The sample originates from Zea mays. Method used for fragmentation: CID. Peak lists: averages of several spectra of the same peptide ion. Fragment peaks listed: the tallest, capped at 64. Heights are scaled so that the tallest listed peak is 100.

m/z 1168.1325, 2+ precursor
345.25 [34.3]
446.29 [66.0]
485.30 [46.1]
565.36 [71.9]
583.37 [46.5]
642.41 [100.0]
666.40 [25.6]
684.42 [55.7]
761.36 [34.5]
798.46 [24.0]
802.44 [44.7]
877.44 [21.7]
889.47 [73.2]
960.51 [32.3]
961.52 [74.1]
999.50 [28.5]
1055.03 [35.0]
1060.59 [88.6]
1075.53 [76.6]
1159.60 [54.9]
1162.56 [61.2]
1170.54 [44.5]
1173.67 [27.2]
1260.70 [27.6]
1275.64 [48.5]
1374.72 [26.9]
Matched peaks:
y3 +VVK 345.25
y4 +T 446.29
y6 +PV 642.41
y7 +C(cam) 802.44
y8 +S 889.47
y9 +A 960.51
y10 +N(deam) 1075.53
y11 +S 1162.56
y12 +L 1275.64
y13 +V 1374.72
y20^2 1055.03
b6 583.37
b7 +T 684.42
b8 +N 798.46
b9 +Y 961.52
b10 +V 1060.59
b11 +L 1173.67
b12 +S 1260.70
b6-H2O 565.36
prec-NH3^2 1159.60
Likeliest peptide: ILLGSVTNYVLSN(deam)ASC(cam)PVTVVK
Match confidence: confident
Other contenders: none
PTMs: deamidation on N13 and carbamidomethylation on C16
Chemical formula: C104H175N25O33S
Calculated mass: 2334.2505 Da
Explained intensity: 84%
Bonds covered: 14 of 21